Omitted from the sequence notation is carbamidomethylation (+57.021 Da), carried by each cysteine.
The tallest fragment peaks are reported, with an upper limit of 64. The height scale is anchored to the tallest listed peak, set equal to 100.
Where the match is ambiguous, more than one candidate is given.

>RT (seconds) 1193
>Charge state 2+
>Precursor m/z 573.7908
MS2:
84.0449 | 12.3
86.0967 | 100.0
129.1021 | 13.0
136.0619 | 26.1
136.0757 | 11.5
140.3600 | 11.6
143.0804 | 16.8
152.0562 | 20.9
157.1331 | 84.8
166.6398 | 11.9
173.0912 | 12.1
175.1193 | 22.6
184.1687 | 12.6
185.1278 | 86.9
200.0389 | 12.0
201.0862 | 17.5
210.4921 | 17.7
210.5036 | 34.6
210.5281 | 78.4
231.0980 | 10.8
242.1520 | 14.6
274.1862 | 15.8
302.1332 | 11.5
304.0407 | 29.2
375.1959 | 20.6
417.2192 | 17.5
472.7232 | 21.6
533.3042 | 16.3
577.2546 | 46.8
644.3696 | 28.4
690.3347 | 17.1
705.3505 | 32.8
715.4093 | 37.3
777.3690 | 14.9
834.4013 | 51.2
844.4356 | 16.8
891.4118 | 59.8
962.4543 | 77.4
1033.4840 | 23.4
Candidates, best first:
1. LAAGGSLSDAER	99%
Chemical formula: C46H79N15O19
Bonds covered: 9 of 11
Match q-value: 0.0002
Protein match: Thioredoxin domain-containing protein (TGME49_269950, S8EY87)
Residues: 728-739
Precursor neutral mass: 1145.567 Da
Order not shown by the fragments: S8-D9, A10-E11
Ions assigned:
* 86.0967 = imm L/I
* 185.1278 = b2
* 157.1331 = a2
* 962.4543 = y10
* 891.4118 = y9
* 834.4013 = y8
* 577.2546 = y5
* 1033.4840 = y11
* 175.1193 = y1
* 472.7232 = y10-H2O 2+
* 375.1959 = y3
* 201.0862 = AE internal
* 690.3347 = y6
* 143.0804 = AA internal
* 777.3690 = y7
* 84.0449 = imm E-H2O
* 173.0912 = AE-CO internal

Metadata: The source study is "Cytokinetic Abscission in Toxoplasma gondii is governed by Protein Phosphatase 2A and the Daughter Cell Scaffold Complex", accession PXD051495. Taxonomy: Toxoplasma gondii. The protease here was trypsin. The instrument used was Q Exactive HF.